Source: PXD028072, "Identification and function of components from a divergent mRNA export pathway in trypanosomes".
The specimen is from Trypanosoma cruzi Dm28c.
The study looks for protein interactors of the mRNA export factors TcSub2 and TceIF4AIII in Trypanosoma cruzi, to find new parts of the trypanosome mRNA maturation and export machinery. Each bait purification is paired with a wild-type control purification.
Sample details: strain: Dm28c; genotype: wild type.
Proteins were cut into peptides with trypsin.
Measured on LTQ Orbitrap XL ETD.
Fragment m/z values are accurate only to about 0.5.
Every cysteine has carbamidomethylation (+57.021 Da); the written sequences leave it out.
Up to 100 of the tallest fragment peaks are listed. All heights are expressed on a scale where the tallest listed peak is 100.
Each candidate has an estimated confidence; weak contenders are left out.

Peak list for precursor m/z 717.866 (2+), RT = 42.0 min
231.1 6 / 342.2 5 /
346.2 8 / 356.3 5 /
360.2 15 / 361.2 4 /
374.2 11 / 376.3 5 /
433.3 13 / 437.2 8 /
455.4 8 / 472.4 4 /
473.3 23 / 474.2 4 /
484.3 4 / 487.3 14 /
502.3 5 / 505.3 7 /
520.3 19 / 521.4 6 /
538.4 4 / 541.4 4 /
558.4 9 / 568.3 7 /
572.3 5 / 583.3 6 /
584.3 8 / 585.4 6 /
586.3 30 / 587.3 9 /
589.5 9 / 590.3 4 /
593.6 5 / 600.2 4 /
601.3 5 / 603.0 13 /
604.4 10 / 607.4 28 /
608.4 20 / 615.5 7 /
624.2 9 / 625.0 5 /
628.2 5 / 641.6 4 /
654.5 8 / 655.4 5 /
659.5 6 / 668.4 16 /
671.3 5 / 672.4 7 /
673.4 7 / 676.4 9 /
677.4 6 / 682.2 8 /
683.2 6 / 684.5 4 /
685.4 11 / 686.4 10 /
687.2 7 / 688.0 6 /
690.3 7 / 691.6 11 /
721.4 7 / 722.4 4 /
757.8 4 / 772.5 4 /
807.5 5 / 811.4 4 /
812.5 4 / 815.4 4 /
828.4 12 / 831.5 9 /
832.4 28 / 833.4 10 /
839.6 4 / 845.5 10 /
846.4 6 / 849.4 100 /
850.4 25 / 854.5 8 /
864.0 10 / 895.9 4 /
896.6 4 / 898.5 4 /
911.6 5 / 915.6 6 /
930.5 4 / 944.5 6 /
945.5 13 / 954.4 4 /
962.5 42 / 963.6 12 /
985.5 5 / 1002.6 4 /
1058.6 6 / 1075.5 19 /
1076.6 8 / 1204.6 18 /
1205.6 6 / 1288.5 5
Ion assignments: 346.2 [y3 +AQK], 433.3 [y4 +S], 520.3 [y5 +S], 607.4 [y6 +S], 721.4 [y7 +N], 849.4 [y8 +Q], 962.5 [y9 +L], 1075.5 [y10 +L], 1204.6 [y11 +E], 603.0 [y11^2], 668.4 [y12^2 +M], 231.1 [b2 +VM], 360.2 [b3 +E], 473.3 [b4 +L], 586.3 [b5 +L], 828.4 [b7 +QN], 915.6 [b8 +S], 1002.6 [b9 +S], 502.3 [y5-H2O], 831.5 [y8-H2O], 832.4 [y8-NH3], 944.5 [y9-H2O], 945.5 [y9-NH3], 1058.6 [y10-NH3], 342.2 [b3-H2O], 568.3 [b5-H2O], 811.4 [b7-NH3], 898.5 [b8-NH3], 985.5 [b9-NH3], 558.4 [a5], 474.2 [b4 isotope], 521.4 [y5 isotope], 587.3 [b5 isotope], 722.4 [y7 isotope], 833.4 [y8-NH3 isotope], 850.4 [y8 isotope], 963.6 [y9 isotope], 1076.6 [y10 isotope], 1205.6 [y11 isotope]
Sequence: VMELLQNSSSAQK
Estimated confidence: 99%
Other contenders: none
Modifications: none
Molecular formula: C59H103N17O22S
Theoretical neutral mass: 1433.7184 Da
Backbone bonds with an ion: 10 of 12
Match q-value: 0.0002
Observed mass: 1433.717 Da